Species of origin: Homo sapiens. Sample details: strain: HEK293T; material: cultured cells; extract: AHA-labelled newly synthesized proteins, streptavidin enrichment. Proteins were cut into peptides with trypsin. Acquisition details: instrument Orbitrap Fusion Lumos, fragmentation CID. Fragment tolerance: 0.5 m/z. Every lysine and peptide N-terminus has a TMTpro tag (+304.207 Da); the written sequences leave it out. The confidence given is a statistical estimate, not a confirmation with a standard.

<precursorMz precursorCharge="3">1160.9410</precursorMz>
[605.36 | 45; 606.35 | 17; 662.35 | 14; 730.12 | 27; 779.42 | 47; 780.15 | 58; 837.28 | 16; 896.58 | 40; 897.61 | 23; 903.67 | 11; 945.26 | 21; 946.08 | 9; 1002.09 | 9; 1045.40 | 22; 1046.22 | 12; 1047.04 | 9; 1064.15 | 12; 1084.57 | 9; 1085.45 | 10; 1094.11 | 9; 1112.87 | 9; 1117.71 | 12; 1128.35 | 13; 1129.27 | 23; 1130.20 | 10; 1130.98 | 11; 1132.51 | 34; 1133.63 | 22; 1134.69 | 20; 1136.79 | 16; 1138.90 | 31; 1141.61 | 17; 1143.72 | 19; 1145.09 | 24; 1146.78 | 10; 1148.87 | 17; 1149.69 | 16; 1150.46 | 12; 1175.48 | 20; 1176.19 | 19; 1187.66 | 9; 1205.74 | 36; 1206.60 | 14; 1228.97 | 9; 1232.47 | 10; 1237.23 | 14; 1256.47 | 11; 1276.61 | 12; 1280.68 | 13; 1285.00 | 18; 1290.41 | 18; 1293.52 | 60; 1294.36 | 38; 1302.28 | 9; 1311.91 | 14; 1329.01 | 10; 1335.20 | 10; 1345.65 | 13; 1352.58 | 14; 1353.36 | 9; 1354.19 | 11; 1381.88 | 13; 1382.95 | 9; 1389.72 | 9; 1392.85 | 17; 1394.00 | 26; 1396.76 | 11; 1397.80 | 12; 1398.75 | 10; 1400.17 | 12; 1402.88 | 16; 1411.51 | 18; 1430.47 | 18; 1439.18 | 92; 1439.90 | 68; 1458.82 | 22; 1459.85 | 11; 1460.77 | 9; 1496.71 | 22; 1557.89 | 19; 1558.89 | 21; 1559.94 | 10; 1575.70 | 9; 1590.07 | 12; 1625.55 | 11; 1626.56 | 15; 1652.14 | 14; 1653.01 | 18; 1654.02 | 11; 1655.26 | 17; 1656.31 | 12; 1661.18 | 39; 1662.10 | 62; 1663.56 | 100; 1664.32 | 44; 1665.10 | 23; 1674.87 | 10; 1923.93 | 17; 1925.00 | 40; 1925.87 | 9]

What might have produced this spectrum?
GQDGLQNDFLSISEDVPRPPDTVSTGK
ID confidence: 0.99
Could also be: none in contention

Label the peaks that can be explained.
896.58 y6, 1205.74 y9, 1458.82 y11, 730.12 y11++, 1557.89 y12, 779.42 y12++, 837.28 y13++, 945.26 y15++, 1045.40 y17++, 1175.48 y19++, 1354.19 y22++, 1439.18 y24++, 605.36 b3, 662.35 b4, 903.67 b6, 1132.51 b8, 1923.93 b15, 1138.90 b18++, 1293.52 b21++, 606.35 b3 isotope, 897.61 y6 isotope, 1133.63 b8 isotope, 1206.60 y9 isotope, 1459.85 y11 isotope, 1558.89 y12 isotope

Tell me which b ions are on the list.
b3, b4, b6, b8, b15, b18 and b21.